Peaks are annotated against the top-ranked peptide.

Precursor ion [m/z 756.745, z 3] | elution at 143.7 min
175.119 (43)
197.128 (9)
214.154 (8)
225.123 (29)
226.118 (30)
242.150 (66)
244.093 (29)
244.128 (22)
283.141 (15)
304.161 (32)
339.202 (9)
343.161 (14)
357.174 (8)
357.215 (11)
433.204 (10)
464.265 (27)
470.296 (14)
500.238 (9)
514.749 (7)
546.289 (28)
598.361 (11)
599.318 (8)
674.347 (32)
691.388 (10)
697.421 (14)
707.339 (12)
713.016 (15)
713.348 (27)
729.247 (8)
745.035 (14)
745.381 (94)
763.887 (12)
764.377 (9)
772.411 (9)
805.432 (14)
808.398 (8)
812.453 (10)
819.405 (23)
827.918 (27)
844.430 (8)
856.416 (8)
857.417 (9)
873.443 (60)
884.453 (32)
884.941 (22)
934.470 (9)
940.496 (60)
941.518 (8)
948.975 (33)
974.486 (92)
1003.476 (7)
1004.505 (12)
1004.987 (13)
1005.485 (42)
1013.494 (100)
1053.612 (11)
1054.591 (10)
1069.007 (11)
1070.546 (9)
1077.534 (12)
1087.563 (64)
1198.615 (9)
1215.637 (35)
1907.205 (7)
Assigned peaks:
* 175.119 = y_1
* 214.154 = int QI-CO
* 226.118 = b_2-H2O
* 242.150 = int QI
* 244.093 = int DQ
* 244.128 = b_2
* 304.161 = y_2
* 339.202 = b_3-H2O
* 343.161 = int VDQ
* 357.174 = int DQI
* 357.215 = b_3
* 433.204 = y_3
* 470.296 = b_4
* 500.238 = int QLEE
* 546.289 = y_4
* 598.361 = b_6
* 599.318 = y_10-H2O++
* 674.347 = y_5
* 697.421 = b_7
* 745.381 = y_6
* 812.453 = b_8
* 856.416 = y_7-NH3
* 857.417 = y_7-NH3 13C
* 873.443 = y_7
* 940.496 = b_9
* 974.486 = y_8
* 1053.612 = b_10
* 1070.546 = y_9-NH3
* 1087.563 = y_9
* 1198.615 = y_10-NH3
* 1215.637 = y_10
Candidates, best first:
- DKIIGAVDQIQLTQAQLEER, near certain
Formula: C97H166N28O34; Monoisotopic mass: 2267.2121 Da; Protein: Caveolae-associated protein 1 (CAVIN1, Q6NZI2); Species: Homo sapiens; Order not fixed by the main ion series: D1-K2, G5-A6

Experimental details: Sample from Homo sapiens. Recorded for this sample: material: saphenous vein tissue; clinical group: varicose vein; extract: 4 M guanidine hydrochloride extract. Fragmentation by HCD.